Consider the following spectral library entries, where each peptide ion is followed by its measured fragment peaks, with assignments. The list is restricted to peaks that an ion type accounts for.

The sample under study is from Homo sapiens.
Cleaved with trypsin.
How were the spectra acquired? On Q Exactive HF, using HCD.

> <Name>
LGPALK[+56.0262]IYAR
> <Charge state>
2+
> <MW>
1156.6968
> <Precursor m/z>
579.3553
m/e | Relative intensity [%] | label
----- | ----- | -----
86.097 | 82 | immonium L/I
127.087 | 11 | internal GP-28
136.076 | 12 | immonium Y
141.102 | 21 | internal PA-28
143.118 | 8 | a2
155.081 | 14 | internal GP
157.134 | 10 | internal AL-28
158.093 | 5 | y1-17
169.098 | 31 | internal PA
171.113 | 10 | b2
175.119 | 29 | y1
185.129 | 4 | internal AL
226.119 | 21 | internal GPA
246.156 | 14 | y2
268.167 | 9 | b3
282.182 | 7 | internal PAL
298.214 | 8 | internal LK[+56.0262]
311.208 | 19 | a4
339.204 | 12 | b4
409.221 | 28 | y3
410.257 | 8 | y6(2+)
466.304 | 9 | internal PALK[+56.0262]
494.304 | 100 | y8(2+)
522.305 | 52 | y4
522.816 | 16 | y9(2+)
636.407 | 5 | b6
706.426 | 78 | y5
819.510 | 76 | y6
890.548 | 53 | y7
987.600 | 19 | y8
1044.622 | 19 | y9
Certainty: 90%